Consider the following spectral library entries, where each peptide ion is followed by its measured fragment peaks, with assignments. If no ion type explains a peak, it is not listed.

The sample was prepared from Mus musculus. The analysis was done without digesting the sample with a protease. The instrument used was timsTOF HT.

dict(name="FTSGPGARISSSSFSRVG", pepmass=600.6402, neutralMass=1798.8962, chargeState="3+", mz=np.array([221.127, 249.123, 318.141, 393.173, 418.240, 517.934, 565.311, 583.302, 591.813, 592.319, 594.635, 627.334, 652.340, 655.844, 704.371, 724.373, 732.882, 767.391, 767.891, 776.399, 818.418, 826.923]), rel_int=np.array([93, 99, 31, 22, 24, 26, 51, 22, 15, 15, 116, 14, 28, 68, 289, 14, 322, 30, 31, 999, 31, 341]), assignment=["a2", "b2", "b3-H2O", "b4", "y4", "y16 3+", "y5", "y11-NH3 2+", "y11 2+", "y11 2+ isotope", "p-H2O 3+", "y12 2+", "y6", "y13 2+", "y14 2+", "y15-NH3 2+", "y15 2+", "y16-H2O 2+", "y16-NH3 2+", "y16 2+", "y17-NH3 2+", "y17 2+"])
Confidence in the match: 0.99

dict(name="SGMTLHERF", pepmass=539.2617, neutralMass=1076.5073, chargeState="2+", mz=np.array([248.103, 276.099, 294.647, 322.185, 351.192, 359.142, 377.148, 392.705, 401.716, 447.717, 451.232, 456.722, 467.239, 472.220, 486.740, 495.745, 530.256, 530.749, 588.290, 701.372, 756.328, 785.397, 802.422, 933.461]), rel_int=np.array([35, 136, 146, 48, 50, 139, 183, 64, 246, 36, 360, 140, 303, 40, 51, 334, 264, 61, 999, 560, 42, 53, 707, 89]), assignment=["a3", "b3", "y4 2+", "y2", "y5 2+", "b4-H2O", "b4", "y6-H2O 2+", "y6 2+", "b8-H2O 2+", "y3", "b8 2+", "y7 2+", "b5-H2O", "y8-H2O 2+", "y8 2+", "p-H2O 2+", "p-NH3 2+", "y4", "y5", "b7", "y6-NH3", "y6", "y7"])
Confidence in the match: 0.99